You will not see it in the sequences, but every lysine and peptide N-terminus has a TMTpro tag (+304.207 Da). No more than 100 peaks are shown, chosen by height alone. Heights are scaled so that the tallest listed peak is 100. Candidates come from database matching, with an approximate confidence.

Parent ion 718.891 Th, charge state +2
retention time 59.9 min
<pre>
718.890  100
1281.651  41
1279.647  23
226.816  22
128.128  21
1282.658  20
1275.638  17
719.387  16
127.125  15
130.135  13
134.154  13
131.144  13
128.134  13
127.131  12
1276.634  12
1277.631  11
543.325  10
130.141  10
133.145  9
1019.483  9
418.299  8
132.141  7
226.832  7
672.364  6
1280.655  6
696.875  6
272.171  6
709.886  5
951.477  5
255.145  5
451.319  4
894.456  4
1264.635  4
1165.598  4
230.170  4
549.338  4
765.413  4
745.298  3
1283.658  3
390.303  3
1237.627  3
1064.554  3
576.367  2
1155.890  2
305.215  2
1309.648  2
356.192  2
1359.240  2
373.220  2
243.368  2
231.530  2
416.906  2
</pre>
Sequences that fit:
1) IMSEEGLTPR | 0.99
Theoretical neutral mass: 1435.7666 Da
Explained intensity: 62%
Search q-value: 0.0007
Precursor neutral mass: 1435.767 Da
Peak assignments:
- 127.125: reporter
- 127.131: reporter
- 128.128: reporter
- 128.134: reporter
- 130.135: reporter
- 130.141: reporter
- 131.144: reporter
- 132.141: reporter
- 133.145: reporter
- 134.154: reporter
- 255.145: y2-NH3
- 272.171: y2
- 305.215: cleaved tag
- 356.192: y3-NH3
- 373.220: y3
- 390.303: a1
- 418.299: b1
- 543.325: y5
- 549.338: b2
- 672.364: y6
- 709.886: p-H2O++
- 718.890: p++
- 719.387: p++ M+1
- 765.413: b4
- 894.456: b5
- 951.477: b6
- 1019.483: y9
- 1064.554: b7
- 1165.598: b8

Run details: The protease used was trypsin. The spectra were recorded on Orbitrap Fusion Lumos.